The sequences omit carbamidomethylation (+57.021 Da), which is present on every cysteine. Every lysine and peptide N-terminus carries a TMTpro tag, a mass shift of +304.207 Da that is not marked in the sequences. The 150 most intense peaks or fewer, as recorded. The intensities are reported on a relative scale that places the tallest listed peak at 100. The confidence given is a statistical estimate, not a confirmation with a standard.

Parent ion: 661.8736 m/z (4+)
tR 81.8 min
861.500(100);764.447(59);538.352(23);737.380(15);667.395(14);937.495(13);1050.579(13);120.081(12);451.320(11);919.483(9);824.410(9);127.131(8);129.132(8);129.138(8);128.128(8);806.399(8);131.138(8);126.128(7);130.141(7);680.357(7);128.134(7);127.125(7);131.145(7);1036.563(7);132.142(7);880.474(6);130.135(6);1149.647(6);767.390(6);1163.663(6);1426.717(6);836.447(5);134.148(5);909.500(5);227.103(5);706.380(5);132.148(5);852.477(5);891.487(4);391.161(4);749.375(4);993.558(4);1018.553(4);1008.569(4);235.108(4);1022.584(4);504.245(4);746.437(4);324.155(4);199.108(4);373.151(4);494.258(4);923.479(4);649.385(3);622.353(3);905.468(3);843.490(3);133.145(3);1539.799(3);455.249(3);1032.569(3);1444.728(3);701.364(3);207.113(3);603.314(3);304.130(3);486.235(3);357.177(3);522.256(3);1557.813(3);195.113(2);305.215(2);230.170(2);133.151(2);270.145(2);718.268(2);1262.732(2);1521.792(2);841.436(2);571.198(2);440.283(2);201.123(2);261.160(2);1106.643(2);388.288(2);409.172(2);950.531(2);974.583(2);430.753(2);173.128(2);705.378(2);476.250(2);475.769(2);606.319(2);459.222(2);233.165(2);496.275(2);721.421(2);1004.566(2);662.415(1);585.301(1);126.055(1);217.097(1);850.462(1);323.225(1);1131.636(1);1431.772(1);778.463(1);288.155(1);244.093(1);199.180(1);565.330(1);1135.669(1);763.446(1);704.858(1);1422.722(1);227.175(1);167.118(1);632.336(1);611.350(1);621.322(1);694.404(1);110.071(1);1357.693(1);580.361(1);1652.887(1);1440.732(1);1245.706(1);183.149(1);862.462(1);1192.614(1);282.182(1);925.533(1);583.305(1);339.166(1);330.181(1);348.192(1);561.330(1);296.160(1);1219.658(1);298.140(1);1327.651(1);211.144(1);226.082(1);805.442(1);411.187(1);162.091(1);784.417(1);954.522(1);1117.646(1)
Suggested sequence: FSSSIVGPYDSIILPPESK
ID confidence: very likely, 90%
Bonds covered: 10 of 18
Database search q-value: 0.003
Source protein: Oxaloacetate tautomerase Fahd2a, mitochondrial (Fahd2a, B2RYW9)
Position in protein: 136-154
Neutral mass: 2643.465 Da
Residues the ladder does not order: F1-V6, G7-D10
Annotation:
| m/z | ion |
|---|---|
| 861.500 | y5+ |
| 764.447 | y4+ |
| 538.352 | y2+ |
| 667.395 | y3+ |
| 120.081 | immonium F |
| 451.320 | y1+ |
| 127.131 | reporter |
| 129.132 | reporter |
| 129.138 | reporter |
| 128.128 | reporter |
| 131.138 | reporter |
| 126.128 | reporter |
| 130.141 | reporter |
| 128.134 | reporter |
| 127.125 | reporter |
| 131.145 | reporter |
| 132.142 | reporter |
| 130.135 | reporter |
| 1426.717 | b11-H2O+ |
| 134.148 | reporter |
| 227.103 | int PE |
| 132.148 | reporter |
| 746.437 | y4-H2O+ |
| 324.155 | int PPE |
| 199.108 | int PE-CO |
| 649.385 | y3-H2O+ |
| 843.490 | y5-H2O+ |
| 133.145 | reporter |
| 1539.799 | b12-H2O+ |
| 1444.728 | b11+ |
| 1557.813 | b12+ |
| 195.113 | int PP |
| 305.215 | whole tag |
| 133.151 | reporter |
| 270.145 | int SSI-H2O |
| 201.123 | int SI |
| 974.583 | y6+ |
| 173.128 | int SI-CO |
| 288.155 | int SSI |
| 199.180 | int II-CO |
| 227.175 | int II |
| 167.118 | int PP-CO |
| 1357.693 | b10+ |
| 1652.887 | b13-H2O+ |
| 183.149 | int LP-CO |
| 925.533 | b6+ |
| 211.144 | int LP |
| 411.187 | int PPES |

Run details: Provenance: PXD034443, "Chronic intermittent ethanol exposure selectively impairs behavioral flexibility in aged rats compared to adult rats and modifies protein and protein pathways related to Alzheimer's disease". This one is from Rattus norvegicus. Experimental condition: material: hippocampus; time: young adult (8 weeks old at start); tmt mix: ethanol gavage and water gavage rats; fraction: 10. Digest: trypsin. What were the spectra measured on? Q Exactive HF.